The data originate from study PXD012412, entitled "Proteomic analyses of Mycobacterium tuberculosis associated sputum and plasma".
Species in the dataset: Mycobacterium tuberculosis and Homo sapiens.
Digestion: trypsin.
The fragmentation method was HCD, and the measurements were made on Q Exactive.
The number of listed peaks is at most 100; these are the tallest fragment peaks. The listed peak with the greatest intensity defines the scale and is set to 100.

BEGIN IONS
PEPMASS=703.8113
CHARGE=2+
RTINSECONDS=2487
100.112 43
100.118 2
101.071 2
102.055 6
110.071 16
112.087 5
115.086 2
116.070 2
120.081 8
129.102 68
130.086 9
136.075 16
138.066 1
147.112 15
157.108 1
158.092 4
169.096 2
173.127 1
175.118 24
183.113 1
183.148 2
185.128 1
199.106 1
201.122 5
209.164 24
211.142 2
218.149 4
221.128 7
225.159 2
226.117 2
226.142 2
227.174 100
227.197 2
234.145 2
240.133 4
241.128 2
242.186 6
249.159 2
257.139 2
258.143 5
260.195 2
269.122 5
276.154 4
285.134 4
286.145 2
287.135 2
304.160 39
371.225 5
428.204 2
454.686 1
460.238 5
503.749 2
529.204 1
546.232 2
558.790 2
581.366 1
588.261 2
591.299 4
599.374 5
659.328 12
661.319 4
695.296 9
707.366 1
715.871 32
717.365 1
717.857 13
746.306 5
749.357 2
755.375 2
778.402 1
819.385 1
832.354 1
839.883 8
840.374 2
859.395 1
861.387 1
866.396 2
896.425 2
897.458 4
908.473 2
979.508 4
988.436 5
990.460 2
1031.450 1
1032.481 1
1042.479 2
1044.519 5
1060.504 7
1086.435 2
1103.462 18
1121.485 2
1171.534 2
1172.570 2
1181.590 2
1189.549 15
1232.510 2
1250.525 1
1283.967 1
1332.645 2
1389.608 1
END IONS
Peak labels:
175.118	y1
304.160	y2
661.319	y5
861.387	y7
1121.485	y9
1250.525	y10
546.232	b4
746.306	b6
859.395	b7
988.436	b8
1103.462	b9
1232.510	b10
157.108	y1-H2O
158.092	y1-NH3
287.135	y2-NH3
269.122	b2-NH3
529.204	b4-NH3
1086.435	b9-NH3
695.296	precursor-NH3 2+
102.055	imm. E
112.087	imm. R-NH3
Peptide call: REMEAELEDER
Match confidence: confident
Error: -4.5 ppm; Backbone bonds with an ion: 8 of 10; Source protein: Myosin-9 (MYH9, P35579); Species: Homo sapiens; Peptide ends: one end was not made by the enzyme; Residues whose order the peaks leave open: M3-E4, A5-E6